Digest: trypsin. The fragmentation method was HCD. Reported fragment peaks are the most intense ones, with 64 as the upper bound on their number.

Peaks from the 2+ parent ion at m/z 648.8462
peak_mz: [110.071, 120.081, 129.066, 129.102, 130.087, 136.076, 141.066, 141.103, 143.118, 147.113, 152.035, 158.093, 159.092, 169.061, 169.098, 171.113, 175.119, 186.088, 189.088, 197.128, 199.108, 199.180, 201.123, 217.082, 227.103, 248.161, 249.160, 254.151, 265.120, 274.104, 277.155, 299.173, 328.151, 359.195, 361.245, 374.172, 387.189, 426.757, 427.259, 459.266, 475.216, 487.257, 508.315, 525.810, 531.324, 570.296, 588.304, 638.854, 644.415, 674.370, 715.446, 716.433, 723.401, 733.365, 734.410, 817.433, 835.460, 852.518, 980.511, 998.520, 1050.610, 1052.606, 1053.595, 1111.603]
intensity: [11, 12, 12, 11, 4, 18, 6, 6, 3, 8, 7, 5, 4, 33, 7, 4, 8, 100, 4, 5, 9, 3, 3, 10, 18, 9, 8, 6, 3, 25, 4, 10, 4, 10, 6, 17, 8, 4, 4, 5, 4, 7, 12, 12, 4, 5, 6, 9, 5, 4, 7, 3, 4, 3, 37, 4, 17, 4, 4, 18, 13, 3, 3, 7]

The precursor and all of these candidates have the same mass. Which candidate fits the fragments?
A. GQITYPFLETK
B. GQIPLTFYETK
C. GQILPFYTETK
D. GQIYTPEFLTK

D = GQIYTPEFLTK. Matches (b and y ions) = 7 for A, 6 for B, 6 for C and 10 for D.

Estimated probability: 0.99
Labelled peaks:
  120.081 Imm-F
  129.102 y1-H2O
  130.087 y1-NH3
  136.076 Imm-Y
  147.113 y1
  158.093 a2
  169.061 b2-NH3
  171.113 TP-CO internal
  186.088 b2
  199.108 TP internal
  227.103 PE internal
  248.161 y2
  249.160 IY-CO internal
  265.120 YT internal
  277.155 IY internal
  299.173 b3
  328.151 TPE internal
  359.195 y6-NH3^2
  361.245 y3
  374.172 PEF internal
  487.257 PEFL internal
  508.315 y4
  588.304 PEFLT internal
  734.410 y6
  835.460 y7
  980.511 y8-H2O
  998.520 y8
  1111.603 y9
Likely co-fragmented peptide: SEGLIPAPEPTHAIAATIR [z=3] - y1 175.119, b2 217.082, b3 274.104, b4 387.189, y5 531.324, y6 644.415, y7 715.446, y10 1050.610